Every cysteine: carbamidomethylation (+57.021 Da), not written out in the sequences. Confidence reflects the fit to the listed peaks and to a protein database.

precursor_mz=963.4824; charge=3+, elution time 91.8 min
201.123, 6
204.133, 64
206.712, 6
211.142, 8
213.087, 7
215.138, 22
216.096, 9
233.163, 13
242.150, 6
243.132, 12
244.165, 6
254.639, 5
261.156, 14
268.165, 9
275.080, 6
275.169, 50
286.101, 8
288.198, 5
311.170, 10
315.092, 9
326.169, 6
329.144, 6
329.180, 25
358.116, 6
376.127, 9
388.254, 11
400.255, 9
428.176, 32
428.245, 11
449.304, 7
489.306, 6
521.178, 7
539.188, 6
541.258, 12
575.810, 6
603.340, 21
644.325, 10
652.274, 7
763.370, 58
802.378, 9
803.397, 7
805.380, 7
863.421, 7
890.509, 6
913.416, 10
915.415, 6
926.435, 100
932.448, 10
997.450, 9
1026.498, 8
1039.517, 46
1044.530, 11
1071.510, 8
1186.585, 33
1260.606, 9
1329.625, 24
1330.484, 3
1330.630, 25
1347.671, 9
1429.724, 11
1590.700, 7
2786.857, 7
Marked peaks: 204.133 is y2; 275.169 is y3; 388.254 is y4; 489.306 is y5; 603.340 is y6; 763.370 is y7; 926.435 is y8; 1039.517 is y9; 1186.585 is y10; 215.138 is b2; 329.180 is b3; 428.245 is b4; 644.325 is b6; 802.378 is b8; 1260.606 is b12; 863.421 is y15-H2O^2; 311.170 is b3-H2O; 913.416 is b9-H2O; 1026.498 is b10-H2O; 1329.625 is b13-H2O; 400.255 is a4; 201.123 is int(VT); 216.096 is int(TN); 233.163 is int(LF-CO); 242.150 is int(IAG); 243.132 is int(EI); 261.156 is int(LF); 275.080 is int(CN); 358.116 is int(CNT-H2O); 376.127 is int(CNT); 539.188 is int(YCNT); 1330.630 is b13-H2O iso1
Possible identities: {"LTNVTDGTEITDSLELFLYCNTIAGK": "very high, 99%"}
PTMs: only the fixed ones
Molecular formula: C126H202N30O45S
Calculated monoisotopic mass: 2887.4161 Da
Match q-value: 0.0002
Protein: Argininosuccinate synthase (PTTT1_LOCUS7083, A0A8J9SPG7)
Location: 237-262
Protein's organism: Phaeodactylum tricornutum

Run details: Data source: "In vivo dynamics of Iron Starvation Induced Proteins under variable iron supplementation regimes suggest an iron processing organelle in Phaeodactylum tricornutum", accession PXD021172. The biological source of the sample is Phaeodactylum tricornutum. The sample: material: cells. Proteins were digested with trypsin. Note that the instrument was Q Exactive Plus.